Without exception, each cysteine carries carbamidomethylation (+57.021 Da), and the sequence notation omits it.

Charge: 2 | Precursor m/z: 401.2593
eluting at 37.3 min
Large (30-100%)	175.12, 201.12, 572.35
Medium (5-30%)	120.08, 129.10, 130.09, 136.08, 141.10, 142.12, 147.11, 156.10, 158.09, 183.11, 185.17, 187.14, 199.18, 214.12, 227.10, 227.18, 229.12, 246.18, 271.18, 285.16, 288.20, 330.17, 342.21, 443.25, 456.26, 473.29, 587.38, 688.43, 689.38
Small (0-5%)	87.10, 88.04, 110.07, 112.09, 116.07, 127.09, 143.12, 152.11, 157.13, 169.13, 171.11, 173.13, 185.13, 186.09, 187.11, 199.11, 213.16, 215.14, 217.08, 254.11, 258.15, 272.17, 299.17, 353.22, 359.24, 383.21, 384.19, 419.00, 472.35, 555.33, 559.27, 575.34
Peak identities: 147.11 [y1 +K], 246.18 [y2 +V], 472.35 [y4 +LI], 587.38 [y5 +D], 215.14 [b2 +TI], 330.17 [b3 +D], 443.25 [b4 +L], 129.10 [y1-H2O], 130.09 [y1-NH3], 187.14 [a2], 88.04 [imm(D)]
Peptide call: TIDLIVK [fairly high]
PTMs: none; Calculated mass: 800.5008 Da; Matched intensity: 16%; Cleavages seen: 5 of 6; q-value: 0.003; Observed mass: 800.504 Da; Stretches of unproven order: T1-I2

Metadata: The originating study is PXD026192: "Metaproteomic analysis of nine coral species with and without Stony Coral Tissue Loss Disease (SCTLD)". Sample details: organism: Colpophyllia natans; material: coral nubbin (tissue with skeleton). Proteins were subjected to digestion with trypsin. Instrument for these spectra: Orbitrap Fusion Lumos.